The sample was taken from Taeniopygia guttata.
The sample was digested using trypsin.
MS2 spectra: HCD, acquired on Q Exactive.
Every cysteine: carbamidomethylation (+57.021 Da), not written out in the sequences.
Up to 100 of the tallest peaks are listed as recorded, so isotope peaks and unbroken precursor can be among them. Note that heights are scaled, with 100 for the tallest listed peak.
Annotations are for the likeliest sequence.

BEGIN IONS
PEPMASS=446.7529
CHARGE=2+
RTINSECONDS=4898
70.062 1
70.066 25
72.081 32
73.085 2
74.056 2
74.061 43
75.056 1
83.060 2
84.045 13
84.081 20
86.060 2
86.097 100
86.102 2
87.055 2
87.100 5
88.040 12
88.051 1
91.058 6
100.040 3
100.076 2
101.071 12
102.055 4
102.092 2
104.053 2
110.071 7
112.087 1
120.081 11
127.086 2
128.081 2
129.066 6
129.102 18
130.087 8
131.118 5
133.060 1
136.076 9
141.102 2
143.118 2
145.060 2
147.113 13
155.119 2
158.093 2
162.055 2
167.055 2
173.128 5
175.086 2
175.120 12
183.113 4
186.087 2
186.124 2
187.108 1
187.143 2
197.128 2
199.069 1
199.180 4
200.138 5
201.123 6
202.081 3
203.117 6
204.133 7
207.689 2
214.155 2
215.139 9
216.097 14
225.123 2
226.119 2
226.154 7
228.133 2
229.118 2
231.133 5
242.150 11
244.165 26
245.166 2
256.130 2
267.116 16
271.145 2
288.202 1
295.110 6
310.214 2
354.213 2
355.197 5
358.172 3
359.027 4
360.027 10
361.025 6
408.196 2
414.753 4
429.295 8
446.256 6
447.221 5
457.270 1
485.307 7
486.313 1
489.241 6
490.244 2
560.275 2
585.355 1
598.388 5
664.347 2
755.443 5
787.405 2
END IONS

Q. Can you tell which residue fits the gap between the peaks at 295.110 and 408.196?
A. Spacing 113.086 -> leucine or isoleucine (L/I), residue mass 113.084.

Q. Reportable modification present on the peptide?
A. Yes, as follows: oxidation on M1.

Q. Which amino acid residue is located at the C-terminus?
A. Lysine (K)

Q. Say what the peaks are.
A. 147.11 = y1, 244.17 = y2, 485.31 = y4, 598.39 = y5, 295.11 = b2, 408.20 = b3, 129.10 = y1-H2O, 130.09 = y1-NH3, 226.15 = y2-H2O, 354.21 = y3-H2O, 355.20 = y3-NH3, 267.12 = a2, 414.75 = p-CH4SO^2+, 70.07 = immonium P, 84.05 = immonium Q-NH3, 84.08 = immonium K-NH3, 86.10 = immonium L/I, 101.07 = immonium Q, 104.05 = immonium M, 120.08 = immonium F, 87.10 = immonium L/I iso1, 245.17 = y2 iso1, 486.31 = y4 iso1

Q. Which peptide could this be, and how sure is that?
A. M(+15.99)FILQPK
Reliability: probable, 85%

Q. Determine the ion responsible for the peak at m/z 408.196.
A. m/z 408.196 is b3: the first 3 residues (MFI), charge 1+.

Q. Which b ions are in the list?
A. b2 and b3.

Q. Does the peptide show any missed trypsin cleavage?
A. None present.

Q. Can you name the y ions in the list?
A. y1, y2, y4 and y5.